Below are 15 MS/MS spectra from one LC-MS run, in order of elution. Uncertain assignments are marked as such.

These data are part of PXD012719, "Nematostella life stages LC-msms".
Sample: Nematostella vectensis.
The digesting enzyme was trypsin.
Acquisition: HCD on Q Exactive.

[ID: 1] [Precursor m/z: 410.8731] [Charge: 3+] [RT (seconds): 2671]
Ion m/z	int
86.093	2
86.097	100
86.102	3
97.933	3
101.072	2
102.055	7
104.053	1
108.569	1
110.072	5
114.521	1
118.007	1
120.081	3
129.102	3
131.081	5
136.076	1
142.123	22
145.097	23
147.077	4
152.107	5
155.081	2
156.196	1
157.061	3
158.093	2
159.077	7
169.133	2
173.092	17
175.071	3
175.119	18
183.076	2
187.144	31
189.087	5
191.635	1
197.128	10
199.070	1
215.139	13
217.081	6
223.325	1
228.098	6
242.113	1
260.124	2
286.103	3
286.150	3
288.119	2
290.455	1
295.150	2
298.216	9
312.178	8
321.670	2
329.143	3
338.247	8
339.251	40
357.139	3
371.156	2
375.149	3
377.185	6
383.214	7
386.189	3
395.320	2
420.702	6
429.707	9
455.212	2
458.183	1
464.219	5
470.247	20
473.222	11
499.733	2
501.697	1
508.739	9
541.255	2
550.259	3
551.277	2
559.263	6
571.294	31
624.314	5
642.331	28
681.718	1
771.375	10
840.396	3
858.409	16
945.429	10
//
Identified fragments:
* 102.055 = immonium E
* 110.072 = immonium H
* 158.093 = y1-NH3
* 175.119 = y1
* 286.150 = y2-H2O
* 295.150 = y5^2
* 321.670 = b6^2
* 377.185 = b7-H2O^2
* 386.189 = b7^2
* 571.294 = y5-H2O
* 624.314 = b6-H2O
* 642.331 = b6
* 771.375 = b7
Top candidate: TTSSHKEGVER
P(correct): 0.60

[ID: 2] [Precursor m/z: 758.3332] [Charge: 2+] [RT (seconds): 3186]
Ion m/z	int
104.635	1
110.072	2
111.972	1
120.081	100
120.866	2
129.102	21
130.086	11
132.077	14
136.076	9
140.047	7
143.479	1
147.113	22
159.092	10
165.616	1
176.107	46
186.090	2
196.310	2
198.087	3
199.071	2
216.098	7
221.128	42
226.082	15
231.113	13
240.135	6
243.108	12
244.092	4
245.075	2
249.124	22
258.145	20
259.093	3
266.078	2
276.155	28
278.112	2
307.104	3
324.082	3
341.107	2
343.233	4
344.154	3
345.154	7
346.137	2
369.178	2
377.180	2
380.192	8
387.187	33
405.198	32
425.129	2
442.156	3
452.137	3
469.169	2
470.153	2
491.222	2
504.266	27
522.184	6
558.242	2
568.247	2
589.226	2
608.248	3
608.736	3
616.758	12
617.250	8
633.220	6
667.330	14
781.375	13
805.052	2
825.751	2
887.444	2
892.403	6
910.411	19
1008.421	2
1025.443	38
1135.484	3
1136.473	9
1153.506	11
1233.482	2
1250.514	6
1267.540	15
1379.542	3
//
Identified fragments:
* 120.081 = immonium F
* 129.102 = y1-H2O
* 130.086 = y1-NH3
* 136.076 = immonium Y
* 147.113 = y1
* 198.087 = internal-TN-H2O
* 216.098 = internal-TN
* 221.128 = a2
* 231.113 = b2-H2O
* 243.108 = internal-NQ
* 244.092 = internal-QD
* 245.075 = internal-DE
* 249.124 = b2
* 258.145 = y2-H2O
* 259.093 = internal-EE
* 276.155 = y2
* 278.112 = internal-NY
* 344.154 = internal-TNQ
* 345.154 = b3-H2O
* 346.137 = b3-NH3
* 377.180 = internal-NYV
* 387.187 = y3-H2O
* 405.198 = y3
* 491.222 = b4
* 504.266 = y4
* 522.184 = internal-DENY
* 568.247 = y9-H2O^2
* 589.226 = b5-NH3
* 667.330 = y5
* 781.375 = y6
* 892.403 = y7-H2O
* 910.411 = y7
* 1008.421 = y8-NH3
* 1025.443 = y8
* 1135.484 = y9-H2O
* 1136.473 = y9-NH3
* 1153.506 = y9
* 1250.514 = y10-NH3
* 1267.540 = y10
Top candidate: FTNQDENYVEEK
P(correct): 0.99

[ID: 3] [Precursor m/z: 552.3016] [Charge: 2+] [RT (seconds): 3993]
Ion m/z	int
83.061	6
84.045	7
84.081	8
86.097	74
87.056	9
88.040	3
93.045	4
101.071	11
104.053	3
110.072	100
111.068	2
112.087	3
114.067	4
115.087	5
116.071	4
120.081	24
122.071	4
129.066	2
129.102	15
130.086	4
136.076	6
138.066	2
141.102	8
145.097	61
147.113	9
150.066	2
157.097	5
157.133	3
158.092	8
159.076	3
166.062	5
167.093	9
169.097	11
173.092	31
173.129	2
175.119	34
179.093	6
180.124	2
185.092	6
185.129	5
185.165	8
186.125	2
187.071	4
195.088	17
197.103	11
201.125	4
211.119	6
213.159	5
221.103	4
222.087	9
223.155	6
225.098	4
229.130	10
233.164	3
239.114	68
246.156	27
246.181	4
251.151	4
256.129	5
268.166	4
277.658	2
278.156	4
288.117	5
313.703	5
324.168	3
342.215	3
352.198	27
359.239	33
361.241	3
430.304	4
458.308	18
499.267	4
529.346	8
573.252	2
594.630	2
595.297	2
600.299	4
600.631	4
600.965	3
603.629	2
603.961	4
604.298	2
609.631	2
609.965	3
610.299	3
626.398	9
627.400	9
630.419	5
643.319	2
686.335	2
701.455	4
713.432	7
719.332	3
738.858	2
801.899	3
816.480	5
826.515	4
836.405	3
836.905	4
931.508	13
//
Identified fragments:
* 84.081 = immonium K-NH3
* 86.097 = immonium L/I
* 88.040 = immonium D
* 129.102 = y1-H2O
* 130.086 = y1-NH3
* 145.097 = a2
* 147.113 = y1
* 173.092 = b2
* 246.181 = y2
* 288.117 = b3
* 430.304 = y4
* 630.419 = y6
* 701.455 = y7
* 816.480 = y8
* 931.508 = y9
Top candidate: TADDASLALVK
P(correct): 0.99
Probable second peptide in the scan: THIFTGNTDQHHIVSHVISPAVIAR/5 at m/z 550.90, with y1 175.119, b2 239.114, y2 246.156, b3 352.198, y3 359.239, y4 458.308, b4 499.267, y5 529.346, y6 626.398, y7 713.432, y8 826.515

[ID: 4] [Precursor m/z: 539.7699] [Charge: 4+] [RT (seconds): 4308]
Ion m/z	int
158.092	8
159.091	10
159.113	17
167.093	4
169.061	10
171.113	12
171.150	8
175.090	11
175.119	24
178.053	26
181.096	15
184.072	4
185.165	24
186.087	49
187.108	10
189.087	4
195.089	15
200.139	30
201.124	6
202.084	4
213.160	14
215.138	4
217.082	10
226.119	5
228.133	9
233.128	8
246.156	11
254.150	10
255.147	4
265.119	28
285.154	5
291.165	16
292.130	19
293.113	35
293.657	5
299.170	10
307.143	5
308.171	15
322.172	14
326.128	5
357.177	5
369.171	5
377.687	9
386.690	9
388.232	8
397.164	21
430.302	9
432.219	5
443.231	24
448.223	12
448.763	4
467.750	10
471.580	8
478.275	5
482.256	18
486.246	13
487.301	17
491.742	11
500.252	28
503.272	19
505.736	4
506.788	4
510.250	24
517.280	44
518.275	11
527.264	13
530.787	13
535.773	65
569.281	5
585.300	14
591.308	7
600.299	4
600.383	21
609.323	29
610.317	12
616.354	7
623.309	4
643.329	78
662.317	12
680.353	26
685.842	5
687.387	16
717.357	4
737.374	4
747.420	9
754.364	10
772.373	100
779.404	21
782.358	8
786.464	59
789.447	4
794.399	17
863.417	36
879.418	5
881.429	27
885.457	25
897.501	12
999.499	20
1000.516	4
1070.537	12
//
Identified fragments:
* 158.092 = y1-NH3
* 175.119 = y1
* 299.170 = b3
* 322.172 = y5^2
* 357.177 = internal-LQD
* 377.687 = y6-H2O^2
* 386.690 = y6^2
* 491.742 = y8-NH3^2
* 500.252 = y8^2
* 643.329 = y5
* 754.364 = y6-H2O
* 772.373 = y6
* 863.417 = b8-H2O
* 881.429 = b8
* 999.499 = y8
Top candidate: QAVELQDPEFRAEVHMTR
P(correct): 0.90

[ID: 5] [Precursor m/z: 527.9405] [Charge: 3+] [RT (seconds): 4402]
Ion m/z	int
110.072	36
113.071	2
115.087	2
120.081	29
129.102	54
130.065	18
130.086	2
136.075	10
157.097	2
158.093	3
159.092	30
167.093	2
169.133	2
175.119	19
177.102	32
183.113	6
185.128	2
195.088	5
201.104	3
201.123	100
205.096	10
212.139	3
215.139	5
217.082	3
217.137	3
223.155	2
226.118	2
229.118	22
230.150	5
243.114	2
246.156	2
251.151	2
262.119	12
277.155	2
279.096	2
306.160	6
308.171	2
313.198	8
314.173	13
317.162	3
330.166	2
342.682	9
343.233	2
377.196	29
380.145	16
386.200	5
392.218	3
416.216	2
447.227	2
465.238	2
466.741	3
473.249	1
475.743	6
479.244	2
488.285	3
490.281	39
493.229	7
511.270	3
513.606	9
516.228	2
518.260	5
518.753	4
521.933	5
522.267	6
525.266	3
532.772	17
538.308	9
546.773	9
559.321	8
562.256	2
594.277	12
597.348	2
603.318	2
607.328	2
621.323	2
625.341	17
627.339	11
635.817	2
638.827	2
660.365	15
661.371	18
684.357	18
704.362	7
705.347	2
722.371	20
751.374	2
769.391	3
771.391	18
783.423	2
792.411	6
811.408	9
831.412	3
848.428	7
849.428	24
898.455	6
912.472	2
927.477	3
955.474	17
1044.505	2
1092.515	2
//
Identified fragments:
* 110.072 = immonium H
* 136.075 = immonium Y
* 158.093 = y1-NH3
* 159.092 = immonium W
* 175.119 = y1
* 306.160 = y2
* 308.171 = internal-VAH
* 314.173 = y5^2
* 377.196 = y3
* 473.249 = y4-NH3
* 490.281 = y4
* 521.933 = parent-H2O^3
* 522.267 = parent-NH3^3
* 546.773 = b9^2
* 603.318 = b10^2
* 627.339 = y5
* 638.827 = b11^2
* 660.365 = b6-H2O
* 704.362 = b12^2
* 955.474 = b8
Top candidate: IVAHAWYNHIAMR
P(correct): 0.90

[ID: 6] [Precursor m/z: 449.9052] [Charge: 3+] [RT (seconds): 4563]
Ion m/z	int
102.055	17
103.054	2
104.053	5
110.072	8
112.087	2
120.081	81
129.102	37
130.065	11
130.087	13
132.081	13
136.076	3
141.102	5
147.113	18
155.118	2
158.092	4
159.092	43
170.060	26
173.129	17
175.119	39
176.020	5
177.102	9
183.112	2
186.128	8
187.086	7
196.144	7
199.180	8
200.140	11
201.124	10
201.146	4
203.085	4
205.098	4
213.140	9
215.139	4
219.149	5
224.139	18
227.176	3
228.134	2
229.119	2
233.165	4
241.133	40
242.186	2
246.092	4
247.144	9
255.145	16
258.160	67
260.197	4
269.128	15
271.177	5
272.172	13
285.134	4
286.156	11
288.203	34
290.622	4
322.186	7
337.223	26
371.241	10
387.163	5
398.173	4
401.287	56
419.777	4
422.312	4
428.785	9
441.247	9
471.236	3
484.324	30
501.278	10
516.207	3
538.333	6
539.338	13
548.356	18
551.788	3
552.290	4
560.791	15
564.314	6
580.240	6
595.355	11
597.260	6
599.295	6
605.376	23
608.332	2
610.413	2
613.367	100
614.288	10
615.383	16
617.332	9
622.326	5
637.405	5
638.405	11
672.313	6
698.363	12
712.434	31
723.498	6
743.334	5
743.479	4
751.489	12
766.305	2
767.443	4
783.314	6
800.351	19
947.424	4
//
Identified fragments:
* 102.055 = immonium E
* 112.087 = immonium R-NH3
* 120.081 = immonium F
* 158.092 = y1-NH3
* 175.119 = y1
* 200.140 = a2
* 201.146 = y3^2
* 228.134 = b2
* 271.177 = y2-NH3
* 288.203 = y2
* 387.163 = internal-RDD
* 401.287 = y3
* 516.207 = internal-RDDE
* 548.356 = y4
* 551.788 = y9-H2O^2
* 552.290 = y9-H2O^2 M+1
* 560.791 = y9^2
* 597.260 = b5-NH3
* 605.376 = y5
* 608.332 = y10-H2O^2
* 614.288 = b5
* 617.332 = y10^2
* 743.334 = b6
* 800.351 = b7
* 947.424 = b8
Top candidate: NLRDDEGFLIR
P(correct): 0.99
Probable second peptide in the scan: WVEIVPR/2 at m/z 449.76, with y2 272.172, b2 286.156, y3 371.241, y4 484.324, y5 613.367, y6 712.434

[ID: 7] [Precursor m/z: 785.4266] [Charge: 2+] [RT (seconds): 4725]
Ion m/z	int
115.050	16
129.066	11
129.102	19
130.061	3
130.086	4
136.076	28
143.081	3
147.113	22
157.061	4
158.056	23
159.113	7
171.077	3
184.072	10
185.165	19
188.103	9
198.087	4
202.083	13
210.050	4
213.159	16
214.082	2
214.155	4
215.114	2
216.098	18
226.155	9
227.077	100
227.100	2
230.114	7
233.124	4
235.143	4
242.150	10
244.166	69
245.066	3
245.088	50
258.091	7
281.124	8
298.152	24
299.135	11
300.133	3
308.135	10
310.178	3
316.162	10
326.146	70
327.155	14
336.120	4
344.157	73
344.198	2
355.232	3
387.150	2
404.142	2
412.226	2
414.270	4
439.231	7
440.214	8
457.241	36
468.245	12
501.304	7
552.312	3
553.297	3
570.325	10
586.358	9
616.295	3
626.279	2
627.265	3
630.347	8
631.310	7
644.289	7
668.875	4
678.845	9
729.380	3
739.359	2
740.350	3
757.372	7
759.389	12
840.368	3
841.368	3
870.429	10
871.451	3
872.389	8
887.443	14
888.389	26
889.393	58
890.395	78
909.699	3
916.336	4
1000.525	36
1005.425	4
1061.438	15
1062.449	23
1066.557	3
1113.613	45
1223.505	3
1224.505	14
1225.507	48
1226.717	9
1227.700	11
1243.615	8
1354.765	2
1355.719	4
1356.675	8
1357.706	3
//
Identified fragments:
* 129.102 = y1-H2O
* 130.086 = y1-NH3
* 147.113 = y1
* 188.103 = a2
* 198.087 = b2-H2O
* 216.098 = b2
* 226.155 = y2-H2O
* 244.166 = y2
* 316.162 = a3
* 326.146 = b3-H2O
* 344.157 = b3
* 355.232 = internal-QII
* 387.150 = internal-QEE
* 414.270 = y4
* 439.231 = b4-H2O
* 440.214 = b4-NH3
* 457.241 = b4
* 501.304 = y5
* 552.312 = b5-H2O
* 553.297 = b5-NH3
* 570.325 = b5
* 630.347 = y6
* 668.875 = y12-H2O^2
* 759.389 = y7
* 870.429 = y8-NH3
* 887.443 = y8
* 1000.525 = y9
* 1113.613 = y10
* 1354.765 = y12
Top candidate: NTQIILQEESGIPK
P(correct): 0.99

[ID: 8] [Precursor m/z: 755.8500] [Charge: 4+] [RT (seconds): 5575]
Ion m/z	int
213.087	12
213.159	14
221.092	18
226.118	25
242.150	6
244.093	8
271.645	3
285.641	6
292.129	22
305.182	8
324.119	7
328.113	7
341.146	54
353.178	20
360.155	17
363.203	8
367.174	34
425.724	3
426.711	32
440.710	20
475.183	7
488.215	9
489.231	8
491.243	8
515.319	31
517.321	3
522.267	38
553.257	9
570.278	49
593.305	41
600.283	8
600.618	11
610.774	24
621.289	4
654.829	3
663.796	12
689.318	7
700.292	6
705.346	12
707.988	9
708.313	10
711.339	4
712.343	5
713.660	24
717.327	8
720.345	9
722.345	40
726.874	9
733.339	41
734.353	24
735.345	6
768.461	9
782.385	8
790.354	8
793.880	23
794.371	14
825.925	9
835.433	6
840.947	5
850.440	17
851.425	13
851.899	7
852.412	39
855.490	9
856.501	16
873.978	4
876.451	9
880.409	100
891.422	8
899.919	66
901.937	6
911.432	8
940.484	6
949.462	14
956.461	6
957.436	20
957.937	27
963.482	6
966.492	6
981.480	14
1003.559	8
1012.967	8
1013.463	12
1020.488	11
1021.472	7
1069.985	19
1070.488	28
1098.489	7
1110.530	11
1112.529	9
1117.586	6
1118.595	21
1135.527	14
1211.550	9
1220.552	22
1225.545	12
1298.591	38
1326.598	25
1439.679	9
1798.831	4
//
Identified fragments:
* 285.641 = b4^2
* 328.113 = internal-DPD
* 341.146 = internal-PQD
* 360.155 = internal-PDF
* 367.174 = b5^2
* 440.710 = b6^2
* 475.183 = internal-DPDF
* 488.215 = internal-FPQD
* 489.231 = b7^2
* 522.267 = y4
* 553.257 = b8^2
* 570.278 = b4
* 593.305 = y5
* 610.774 = b9^2
* 689.318 = internal-PDFITD
* 700.292 = internal-PQDPDF
* 705.346 = a5
* 708.313 = b11-NH3^2
* 712.343 = y12-H2O^2
* 733.339 = b5
* 790.354 = b12^2
* 852.412 = a6
* 880.409 = b6
* 1013.463 = y17-H2O^2
* 1135.527 = y19-H2O^2
* 1220.552 = b9
* 1298.591 = b21^2
Top candidate: FREHYFPQDPDFITDEM(ox)KDAPSYR
P(correct): 0.90
Probable second peptide in the scan: YGAVDFSGPVPLTGK/2 at m/z 754.39, with b2 221.092, b3 292.129, y3 305.182, y5 515.319, y8 768.461, y9 855.490, y11 1117.586

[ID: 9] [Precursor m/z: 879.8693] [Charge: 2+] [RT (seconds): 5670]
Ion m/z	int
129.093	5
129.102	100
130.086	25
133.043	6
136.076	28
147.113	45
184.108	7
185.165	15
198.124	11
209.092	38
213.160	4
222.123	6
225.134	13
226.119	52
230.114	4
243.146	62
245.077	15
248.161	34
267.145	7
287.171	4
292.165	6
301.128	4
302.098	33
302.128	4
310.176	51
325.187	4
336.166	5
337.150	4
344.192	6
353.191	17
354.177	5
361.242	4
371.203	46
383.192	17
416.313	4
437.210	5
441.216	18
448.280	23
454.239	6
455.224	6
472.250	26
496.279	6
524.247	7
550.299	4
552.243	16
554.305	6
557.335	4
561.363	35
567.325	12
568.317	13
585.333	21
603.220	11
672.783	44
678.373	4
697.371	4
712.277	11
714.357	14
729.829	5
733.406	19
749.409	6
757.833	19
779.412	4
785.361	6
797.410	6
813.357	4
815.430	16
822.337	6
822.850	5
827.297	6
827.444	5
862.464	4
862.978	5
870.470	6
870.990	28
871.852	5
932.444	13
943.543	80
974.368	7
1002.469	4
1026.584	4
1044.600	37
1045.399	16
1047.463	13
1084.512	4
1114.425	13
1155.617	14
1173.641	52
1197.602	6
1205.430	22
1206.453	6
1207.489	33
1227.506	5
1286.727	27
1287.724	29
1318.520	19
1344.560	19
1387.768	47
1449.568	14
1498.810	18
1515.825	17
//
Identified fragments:
* 129.102 = y1-H2O
* 130.086 = y1-NH3
* 133.043 = immonium C(cam)
* 136.076 = immonium Y
* 147.113 = y1
* 245.077 = b2
* 292.165 = y2-H2O
* 302.098 = b3
* 310.176 = y2
* 441.216 = y3
* 524.247 = a5
* 552.243 = b5
* 554.305 = y4
* 603.220 = b10^2
* 672.783 = y10^2
* 712.277 = b6
* 757.833 = y12^2
* 785.361 = y6
* 813.357 = y13-H2O^2
* 827.297 = b7
* 932.444 = y7
* 974.368 = b8
* 1045.399 = b9
* 1047.463 = y8
* 1205.430 = b10
* 1207.489 = y9
* 1318.520 = b11
* 1344.560 = y10
* 1449.568 = b12
Top candidate: DEGLHC(cam)DFAC(cam)LMYK
P(correct): 0.99

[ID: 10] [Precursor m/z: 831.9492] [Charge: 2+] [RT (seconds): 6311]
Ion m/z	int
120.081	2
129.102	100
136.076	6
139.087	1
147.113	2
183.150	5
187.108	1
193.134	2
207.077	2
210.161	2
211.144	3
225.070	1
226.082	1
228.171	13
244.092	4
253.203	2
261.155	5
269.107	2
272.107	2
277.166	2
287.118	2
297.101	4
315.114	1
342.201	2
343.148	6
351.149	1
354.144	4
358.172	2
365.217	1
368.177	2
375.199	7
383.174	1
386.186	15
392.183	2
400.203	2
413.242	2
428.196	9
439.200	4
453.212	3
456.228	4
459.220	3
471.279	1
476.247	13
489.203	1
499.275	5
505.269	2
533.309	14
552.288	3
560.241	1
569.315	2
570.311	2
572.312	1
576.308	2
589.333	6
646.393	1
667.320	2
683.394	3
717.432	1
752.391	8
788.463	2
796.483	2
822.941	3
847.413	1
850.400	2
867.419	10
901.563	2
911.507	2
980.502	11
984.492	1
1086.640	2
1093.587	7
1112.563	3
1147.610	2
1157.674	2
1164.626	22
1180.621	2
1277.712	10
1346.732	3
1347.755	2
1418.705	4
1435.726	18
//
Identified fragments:
* 120.081 = immonium F
* 129.102 = y1-H2O
* 136.076 = immonium Y
* 147.113 = y1
* 226.082 = b2-H2O
* 244.092 = b2
* 365.217 = y3
* 489.203 = b4-NH3
* 533.309 = y5
* 560.241 = b5-NH3
* 646.393 = y6
* 717.432 = y7
* 788.463 = y8
* 822.941 = parent-H2O^2
* 901.563 = y9
* 1086.640 = y11
* 1112.563 = b11-H2O
* 1157.674 = y12
Top candidate: QDVYAGQLAAIPAFAK
P(correct): 0.90

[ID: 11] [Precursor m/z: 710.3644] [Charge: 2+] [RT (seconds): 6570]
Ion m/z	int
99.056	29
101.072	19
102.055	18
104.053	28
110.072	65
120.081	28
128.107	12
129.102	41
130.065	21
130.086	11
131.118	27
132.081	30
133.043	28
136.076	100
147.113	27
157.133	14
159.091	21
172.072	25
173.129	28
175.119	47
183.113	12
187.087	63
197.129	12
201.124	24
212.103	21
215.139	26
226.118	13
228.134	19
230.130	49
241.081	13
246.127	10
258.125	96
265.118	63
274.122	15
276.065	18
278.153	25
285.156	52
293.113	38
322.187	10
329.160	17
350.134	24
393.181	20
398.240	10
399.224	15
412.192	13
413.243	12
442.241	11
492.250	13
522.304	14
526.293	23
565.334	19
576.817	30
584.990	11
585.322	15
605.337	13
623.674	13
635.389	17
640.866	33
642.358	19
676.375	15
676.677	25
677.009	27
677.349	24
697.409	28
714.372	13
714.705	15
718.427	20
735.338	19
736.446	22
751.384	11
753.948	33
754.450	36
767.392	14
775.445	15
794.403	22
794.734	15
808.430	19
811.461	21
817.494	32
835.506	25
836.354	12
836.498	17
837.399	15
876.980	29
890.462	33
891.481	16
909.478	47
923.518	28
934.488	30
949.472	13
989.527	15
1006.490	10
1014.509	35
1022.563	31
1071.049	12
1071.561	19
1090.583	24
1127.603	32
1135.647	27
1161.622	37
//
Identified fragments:
* 102.055 = immonium E
* 120.081 = immonium F
* 129.102 = y1-H2O
* 130.086 = y1-NH3
* 136.076 = immonium Y
* 147.113 = y1
* 265.118 = a2
* 293.113 = b2
* 350.134 = b3
* 565.334 = y5
* 923.518 = y9
* 1127.603 = y11
Top candidate: YEGFSTAVTGLFK
P(correct): 0.99

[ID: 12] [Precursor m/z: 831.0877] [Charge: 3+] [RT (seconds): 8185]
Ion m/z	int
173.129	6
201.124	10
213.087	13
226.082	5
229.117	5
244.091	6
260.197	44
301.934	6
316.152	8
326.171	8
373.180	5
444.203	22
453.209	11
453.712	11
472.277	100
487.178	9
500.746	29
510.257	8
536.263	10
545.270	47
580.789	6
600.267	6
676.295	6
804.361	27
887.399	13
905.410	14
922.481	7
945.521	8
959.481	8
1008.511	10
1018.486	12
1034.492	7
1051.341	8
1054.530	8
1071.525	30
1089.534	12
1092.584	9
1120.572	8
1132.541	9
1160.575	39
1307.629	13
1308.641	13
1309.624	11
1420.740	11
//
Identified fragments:
* 201.124 = internal-DI-CO
* 213.087 = internal-PD
* 226.082 = internal-NE-H2O
* 229.117 = internal-DI
* 244.091 = internal-NE
* 260.197 = y2
* 326.171 = internal-DIP
* 444.203 = b8-H2O^2
* 453.209 = b8^2
* 453.712 = b8^2 M+1
* 472.277 = y4
* 487.178 = internal-NEQD
* 500.746 = b9-H2O^2
* 536.263 = y9^2
* 545.270 = b10^2
* 580.789 = b11^2
* 676.295 = b6
* 804.361 = b7
* 887.399 = b8-H2O
* 905.410 = b8
* 1008.511 = y18-H2O^2
* 1018.486 = b9
* 1071.525 = y9
* 1089.534 = b10
* 1160.575 = b11
* 1307.629 = b12
* 1308.641 = b12 M+1
* 1420.740 = b13
Top candidate: RGDEFAQTLAAFINEQDIPDLK
P(correct): 0.90

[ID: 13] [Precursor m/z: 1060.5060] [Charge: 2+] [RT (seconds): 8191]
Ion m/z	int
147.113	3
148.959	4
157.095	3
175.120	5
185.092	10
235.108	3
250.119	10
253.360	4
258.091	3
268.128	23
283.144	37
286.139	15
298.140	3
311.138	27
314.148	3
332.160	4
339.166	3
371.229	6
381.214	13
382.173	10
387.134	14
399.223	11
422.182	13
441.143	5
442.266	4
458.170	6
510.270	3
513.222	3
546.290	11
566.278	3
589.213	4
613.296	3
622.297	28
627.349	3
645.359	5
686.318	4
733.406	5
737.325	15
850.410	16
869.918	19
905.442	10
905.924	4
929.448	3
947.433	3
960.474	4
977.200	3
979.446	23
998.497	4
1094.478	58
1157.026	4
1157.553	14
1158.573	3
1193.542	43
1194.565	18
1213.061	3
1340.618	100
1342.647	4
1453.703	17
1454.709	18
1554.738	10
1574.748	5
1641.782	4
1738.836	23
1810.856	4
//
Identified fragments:
* 157.095 = internal-PS-CO
* 175.120 = y1
* 185.092 = internal-PS
* 235.108 = internal-YA
* 268.128 = internal-PST-H2O
* 283.144 = a2
* 286.139 = internal-PST
* 311.138 = b2
* 332.160 = internal-YAP
* 382.173 = b3
* 399.223 = internal-PSTI
* 422.182 = y3
* 546.290 = internal-PSTIF
* 622.297 = y5
* 645.359 = internal-PSTIFV
* 737.325 = y6
* 850.410 = y7
* 869.918 = y15^2
* 905.442 = y16^2
* 979.446 = y8
* 1094.478 = y9
* 1193.542 = y10
* 1340.618 = y11
* 1453.703 = y12
* 1454.709 = y12 M+1
* 1554.738 = y13
* 1641.782 = y14
* 1738.836 = y15
Top candidate: FYAPSTIFVDEIDSIC(cam)SR
P(correct): 0.99

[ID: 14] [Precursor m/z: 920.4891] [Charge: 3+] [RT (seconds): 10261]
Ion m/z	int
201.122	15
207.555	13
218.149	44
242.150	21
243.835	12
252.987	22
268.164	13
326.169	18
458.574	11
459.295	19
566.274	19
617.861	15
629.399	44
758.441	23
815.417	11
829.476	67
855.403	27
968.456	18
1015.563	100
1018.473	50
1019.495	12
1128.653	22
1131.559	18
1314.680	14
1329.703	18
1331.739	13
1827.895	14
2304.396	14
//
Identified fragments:
* 201.122 = b2
* 218.149 = y2
* 242.150 = internal-LQ
* 326.169 = internal-PLD
* 459.295 = y4
* 629.399 = y6
* 758.441 = y7
* 829.476 = y8
* 1015.563 = y9
* 1128.653 = y10
* 1329.703 = y12
Top candidate: SLPLDSEEALYLVNSLWAEGLLQAK
P(correct): 0.90

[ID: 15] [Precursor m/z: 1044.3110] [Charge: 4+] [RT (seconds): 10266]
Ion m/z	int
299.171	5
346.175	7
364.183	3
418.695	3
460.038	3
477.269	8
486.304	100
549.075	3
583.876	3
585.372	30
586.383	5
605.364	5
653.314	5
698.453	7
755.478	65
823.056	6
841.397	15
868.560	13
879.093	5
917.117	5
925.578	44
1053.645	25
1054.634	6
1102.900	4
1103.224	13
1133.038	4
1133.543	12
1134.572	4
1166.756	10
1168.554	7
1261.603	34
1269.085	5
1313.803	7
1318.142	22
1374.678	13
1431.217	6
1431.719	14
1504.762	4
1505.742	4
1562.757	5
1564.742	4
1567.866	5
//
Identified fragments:
* 299.171 = internal-IQG
* 346.175 = b3-H2O
* 364.183 = b3
* 477.269 = b4
* 486.304 = y4
* 583.876 = y11^2
* 585.372 = y5
* 605.364 = b5
* 698.453 = y6
* 755.478 = y7
* 841.397 = b23^3
* 868.560 = y8
* 879.093 = b24^3
* 925.578 = y9
* 1053.645 = y10
* 1102.900 = b30^3
* 1133.038 = b20^2
* 1168.554 = b21^2
* 1261.603 = b23^2
* 1313.803 = y12
* 1318.142 = b24^2
* 1374.678 = b25^2
* 1431.217 = b26^2
* 1431.719 = b26^2 M+1
* 1504.762 = b27^2
Top candidate: YSILKPDC(cam)GTSVLEEKPDTMAEGLLLFIQGLGLVPTLR
P(correct): 0.90